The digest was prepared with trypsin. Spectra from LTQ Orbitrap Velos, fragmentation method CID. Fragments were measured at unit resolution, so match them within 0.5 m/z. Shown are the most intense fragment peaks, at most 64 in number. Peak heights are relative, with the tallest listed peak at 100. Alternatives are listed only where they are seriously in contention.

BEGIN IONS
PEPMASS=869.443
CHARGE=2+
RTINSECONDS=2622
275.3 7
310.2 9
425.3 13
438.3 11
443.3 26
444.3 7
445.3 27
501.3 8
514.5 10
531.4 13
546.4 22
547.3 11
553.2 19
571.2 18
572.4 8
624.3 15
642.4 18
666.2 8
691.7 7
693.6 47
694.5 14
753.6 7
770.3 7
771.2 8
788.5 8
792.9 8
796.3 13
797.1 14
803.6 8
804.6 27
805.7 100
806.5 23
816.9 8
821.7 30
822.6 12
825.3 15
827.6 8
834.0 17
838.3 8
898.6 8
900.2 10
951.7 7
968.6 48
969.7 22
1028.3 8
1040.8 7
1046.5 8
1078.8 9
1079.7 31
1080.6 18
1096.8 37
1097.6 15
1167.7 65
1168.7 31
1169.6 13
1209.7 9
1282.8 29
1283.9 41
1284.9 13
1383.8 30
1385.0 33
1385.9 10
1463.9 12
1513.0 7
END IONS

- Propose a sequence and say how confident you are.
  - AGPETDAQFQFTGIKK (99%)

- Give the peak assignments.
  275.3 -> y2; 438.3 -> b5-H2O; 445.3 -> y4; 546.4 -> y5; 547.3 -> y5 iso1; 571.2 -> b6; 572.4 -> b6 iso1; 624.3 -> b7-H2O; 642.4 -> b7; 693.6 -> y6; 694.5 -> y6 iso1; 770.3 -> b8; 803.6 -> y7-H2O; 804.6 -> y7-NH3; 805.7 -> y14²⁺; 821.7 -> y7; 822.6 -> y7 iso1; 834.0 -> y15²⁺; 951.7 -> y8-NH3; 968.6 -> y8; 969.7 -> y8 iso1; 1078.8 -> y9-H2O; 1079.7 -> y9-NH3; 1080.6 -> y9-NH3 iso1; 1096.8 -> y9; 1167.7 -> y10; 1168.7 -> y10 iso1; 1282.8 -> y11; 1383.8 -> y12; 1385.0 -> y12 iso1; 1463.9 -> b14; 1513.0 -> y13

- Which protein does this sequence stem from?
  ATP synthase membrane subunit k (ATP5MK, A0A4X1TN07), residues 2 to 17.

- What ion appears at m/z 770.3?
  m/z 770.3 is labelled b8, which refers to the first 8 residues (AGPETDAQ), charge 1+.